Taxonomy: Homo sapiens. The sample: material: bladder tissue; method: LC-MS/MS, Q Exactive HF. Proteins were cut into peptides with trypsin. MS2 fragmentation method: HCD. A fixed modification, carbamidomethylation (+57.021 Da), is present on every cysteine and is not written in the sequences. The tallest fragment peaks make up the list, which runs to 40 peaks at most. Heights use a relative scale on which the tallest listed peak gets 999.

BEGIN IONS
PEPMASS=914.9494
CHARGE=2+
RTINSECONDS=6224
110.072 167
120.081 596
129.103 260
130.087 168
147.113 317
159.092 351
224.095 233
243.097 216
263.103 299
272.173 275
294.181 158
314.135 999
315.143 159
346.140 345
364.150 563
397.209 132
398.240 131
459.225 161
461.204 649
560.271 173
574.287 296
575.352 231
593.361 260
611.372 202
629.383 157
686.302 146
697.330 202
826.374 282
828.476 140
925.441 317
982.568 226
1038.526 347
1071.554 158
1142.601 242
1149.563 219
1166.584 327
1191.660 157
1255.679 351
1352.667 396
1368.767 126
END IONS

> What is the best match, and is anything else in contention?
FDTLWQLVEHYSYK - confident, 99%

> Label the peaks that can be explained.
110.07 -> imm(H) | 120.08 -> imm(F) | 129.10 -> y1-H2O | 130.09 -> y1-NH3 | 147.11 -> y1 | 159.09 -> imm(W) | 263.10 -> b2 | 315.14 -> int WQ | 346.14 -> b3-H2O | 364.15 -> b3 | 397.21 -> y3 | 459.23 -> b4-H2O | 560.27 -> y4 | 697.33 -> y5 | 826.37 -> y6 | 925.44 -> y7 | 1038.53 -> y8 | 1149.56 -> y9-NH3 | 1166.58 -> y9 | 1352.67 -> y10

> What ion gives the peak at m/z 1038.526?
The peak at m/z 1038.526 is the ion y8, which here means the last 8 residues (LVEHYSYK), charge 1+.

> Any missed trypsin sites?
Count: 0.

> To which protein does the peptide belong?
Tyrosine-protein kinase SYK (SYK, P43405), residues 234 to 247.

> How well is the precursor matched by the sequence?
The calculated value is m/z 914.9489, and the resulting error is +0.6 ppm.